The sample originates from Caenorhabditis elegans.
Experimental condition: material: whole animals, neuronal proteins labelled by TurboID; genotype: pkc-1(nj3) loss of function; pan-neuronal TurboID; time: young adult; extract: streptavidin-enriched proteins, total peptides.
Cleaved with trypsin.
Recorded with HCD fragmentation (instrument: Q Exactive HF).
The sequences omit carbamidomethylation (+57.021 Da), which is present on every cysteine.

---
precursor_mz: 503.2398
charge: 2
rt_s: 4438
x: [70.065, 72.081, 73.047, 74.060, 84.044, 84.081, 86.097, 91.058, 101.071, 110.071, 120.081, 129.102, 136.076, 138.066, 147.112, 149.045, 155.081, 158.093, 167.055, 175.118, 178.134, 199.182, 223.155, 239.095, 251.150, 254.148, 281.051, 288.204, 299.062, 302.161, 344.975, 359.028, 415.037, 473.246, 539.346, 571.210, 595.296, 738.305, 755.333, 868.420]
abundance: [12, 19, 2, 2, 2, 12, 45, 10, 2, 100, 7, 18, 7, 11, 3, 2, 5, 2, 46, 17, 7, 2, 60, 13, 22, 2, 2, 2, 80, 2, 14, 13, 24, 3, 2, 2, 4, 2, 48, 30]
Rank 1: HICCFIR (high)
Mods: only the fixed ones
Calculated mass: 1004.4684 Da
Matched intensity: 52%
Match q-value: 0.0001
Observed mass: 1004.465 Da
Assigned peaks: 86.097 (imm L/I); 110.071 (imm H); 120.081 (imm F); 158.093 (y(1)-NH3); 175.118 (y(1)); 223.155 (a(2)); 251.150 (b(2)); 288.204 (y(2)); 571.210 (b(4)); 595.296 (y(4)); 738.305 (y(5)-NH3); 755.333 (y(5)); 868.420 (y(6))